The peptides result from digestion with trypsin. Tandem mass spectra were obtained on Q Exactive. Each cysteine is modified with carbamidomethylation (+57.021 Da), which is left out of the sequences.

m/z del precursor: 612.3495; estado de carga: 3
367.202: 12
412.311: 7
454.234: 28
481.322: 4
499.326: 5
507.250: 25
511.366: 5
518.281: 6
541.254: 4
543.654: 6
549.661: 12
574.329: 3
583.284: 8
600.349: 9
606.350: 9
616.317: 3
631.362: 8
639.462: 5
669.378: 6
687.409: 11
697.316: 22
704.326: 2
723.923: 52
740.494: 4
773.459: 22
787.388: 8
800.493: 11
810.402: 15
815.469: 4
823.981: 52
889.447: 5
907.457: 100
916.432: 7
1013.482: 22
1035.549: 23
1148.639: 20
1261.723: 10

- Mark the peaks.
  367.20  y3
583.28  y5
697.32  y6
810.40  y7
907.46  y8
454.23  y8(2+)
1035.55  y9
518.28  y9(2+)
1148.64  y10
1261.72  y11
631.36  y11(2+)
723.92  y13(2+)
773.46  y14(2+)
823.98  y15(2+)
549.66  y15(3+)
574.33  b6
687.41  b7
800.49  b8
889.45  y8-18
815.47  y15-17(2+)
606.35  p-18(3+)
704.33  internal PLNSEY

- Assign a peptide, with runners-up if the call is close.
  1. STTVGKLLKPLNSEYGK - almost certain